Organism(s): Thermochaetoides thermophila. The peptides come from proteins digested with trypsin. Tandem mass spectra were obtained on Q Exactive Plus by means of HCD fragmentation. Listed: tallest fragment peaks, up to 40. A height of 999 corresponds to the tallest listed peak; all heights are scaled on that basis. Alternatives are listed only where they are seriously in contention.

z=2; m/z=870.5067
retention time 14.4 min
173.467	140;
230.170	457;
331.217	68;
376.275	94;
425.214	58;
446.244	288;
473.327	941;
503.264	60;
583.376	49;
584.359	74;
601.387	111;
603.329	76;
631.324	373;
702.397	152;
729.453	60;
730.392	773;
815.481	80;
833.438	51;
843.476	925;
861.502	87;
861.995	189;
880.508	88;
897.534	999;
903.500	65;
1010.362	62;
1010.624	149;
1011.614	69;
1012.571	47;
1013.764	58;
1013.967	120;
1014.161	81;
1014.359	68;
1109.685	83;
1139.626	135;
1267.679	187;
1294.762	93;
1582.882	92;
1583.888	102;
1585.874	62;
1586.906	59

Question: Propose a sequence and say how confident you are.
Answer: (tmt)-TDGQVIPAQQPK(tmt)
Probability correct: 0.99

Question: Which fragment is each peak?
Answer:
  230.170 whole tag
  331.217 b1
  376.275 y1
  425.214 int. PAQQ
  446.244 b2
  473.327 y2
  503.264 b3
  583.376 y3-H2O
  584.359 y3-NH3
  601.387 y3
  603.329 a4
  631.324 b4
  702.397 a5
  730.392 b5
  815.481 a6
  843.476 b6
  861.502 parent-H2O^2
  861.995 parent-NH3^2
  880.508 y6-NH3
  897.534 y6
  1010.624 y7
  1109.685 y8
  1139.626 b9
  1267.679 b10
  1294.762 y10

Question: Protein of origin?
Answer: non-specific serine/threonine protein kinase (CTHT_0044110, G0S907, Chaetomium thermophilum), residues 689 to 700.

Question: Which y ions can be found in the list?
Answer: y1, y2, y3, y6, y7, y8 and y10.

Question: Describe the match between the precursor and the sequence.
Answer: Referenced to the computed m/z of 870.5064, the error is +0.3 ppm.

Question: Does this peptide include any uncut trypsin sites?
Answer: None.